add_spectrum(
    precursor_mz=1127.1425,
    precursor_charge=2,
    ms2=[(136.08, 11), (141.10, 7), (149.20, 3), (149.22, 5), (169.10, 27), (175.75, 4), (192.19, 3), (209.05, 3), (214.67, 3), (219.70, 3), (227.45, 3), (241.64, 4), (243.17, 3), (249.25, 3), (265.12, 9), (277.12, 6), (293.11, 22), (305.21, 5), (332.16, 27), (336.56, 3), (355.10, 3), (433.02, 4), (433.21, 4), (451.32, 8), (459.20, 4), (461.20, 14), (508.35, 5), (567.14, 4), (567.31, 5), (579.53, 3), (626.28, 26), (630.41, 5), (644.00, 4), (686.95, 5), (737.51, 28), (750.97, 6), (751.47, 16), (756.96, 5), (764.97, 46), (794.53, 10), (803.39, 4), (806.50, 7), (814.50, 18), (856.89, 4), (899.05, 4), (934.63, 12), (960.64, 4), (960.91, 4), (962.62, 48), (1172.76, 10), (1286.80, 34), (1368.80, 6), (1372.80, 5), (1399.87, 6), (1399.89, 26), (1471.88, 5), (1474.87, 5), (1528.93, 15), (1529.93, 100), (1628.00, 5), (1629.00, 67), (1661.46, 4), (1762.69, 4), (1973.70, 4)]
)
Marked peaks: 626.28 is y5 | 737.51 is b1 +[TMTpro]-K[TMTpro] | 794.53 is b2 +G | 962.62 is b4 +PA | 1172.76 is b6 +PL | 1286.80 is b7 +N | 1399.89 is b8 +L | 1528.93 is b9 +E | 764.97 is b9++ | 1628.00 is b10 +V | 814.50 is b10++ | 277.12 is y2-H2O | 934.63 is a4 | 332.16 is internal PAY | 461.20 is internal PAYE | 567.31 is internal PLNLE | 136.08 is immonium Y | 305.21 is cleaved tag
Best match: [TMTpro]-K[TMTpro]GPAPLNLEVPAYEF (confidence 0.99)
Chemical formula: C94[13C]14H167N19[15N]4O28 | Calculated monoisotopic mass: 2252.2702 Da | Error: +0.1 ppm | Share of listed intensity explained: 46% | Protein match: Cytochrome b-c1 complex subunit Rieske, mitochondrial (Uqcrfs1, Q9CR68) | Measured neutral mass: 2252.270 Da

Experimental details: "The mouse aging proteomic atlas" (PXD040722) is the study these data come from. The sample material stems from Mus musculus. Conditions of this sample: strain: C57BL/6J; genotype: wild type; mixed in run: ages 6, 15, 24 and 30 months. Cleavage enzyme: trypsin. The mass spectrometer used for acquisition was Orbitrap Fusion Lumos.